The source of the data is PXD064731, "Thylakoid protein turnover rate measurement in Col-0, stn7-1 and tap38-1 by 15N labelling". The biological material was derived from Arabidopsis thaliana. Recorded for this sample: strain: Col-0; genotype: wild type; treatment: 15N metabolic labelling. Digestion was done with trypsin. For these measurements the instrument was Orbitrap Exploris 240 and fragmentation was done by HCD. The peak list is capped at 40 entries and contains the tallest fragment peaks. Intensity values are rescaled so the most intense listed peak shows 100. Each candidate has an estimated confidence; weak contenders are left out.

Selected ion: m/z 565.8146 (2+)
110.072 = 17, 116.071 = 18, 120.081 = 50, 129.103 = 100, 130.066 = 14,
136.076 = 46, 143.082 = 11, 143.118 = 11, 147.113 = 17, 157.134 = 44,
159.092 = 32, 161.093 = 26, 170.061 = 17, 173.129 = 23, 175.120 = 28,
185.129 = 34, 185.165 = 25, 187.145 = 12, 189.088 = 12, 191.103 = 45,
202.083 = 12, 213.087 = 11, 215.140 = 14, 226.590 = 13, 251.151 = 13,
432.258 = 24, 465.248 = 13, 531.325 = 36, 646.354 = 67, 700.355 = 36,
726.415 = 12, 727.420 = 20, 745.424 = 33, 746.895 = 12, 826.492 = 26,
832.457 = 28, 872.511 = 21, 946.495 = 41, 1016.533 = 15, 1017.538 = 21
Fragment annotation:
- 175.12: y1 +R
- 432.26: y4 +GSL
- 531.33: y5 +V
- 646.35: y6 +D
- 745.42: y7 +V
- 832.46: y8 +S
- 946.50: y9 +N
- 1017.54: y10 +A
- 185.13: b2 +LA
- 727.42: y7-H2O
- 157.13: a2
Assignment: LANSVDVGSLR
Confidence: firm
Competing matches: none in contention
PTMs: none
Formula: C47H83N15O17
Theoretical neutral mass: 1129.6091 Da
Precursor error: +4.9 ppm
Explained intensity: 36%
Bond coverage: 8 of 10
Precursor neutral mass: 1129.615 Da
Residues whose order the peaks leave open: G8-L10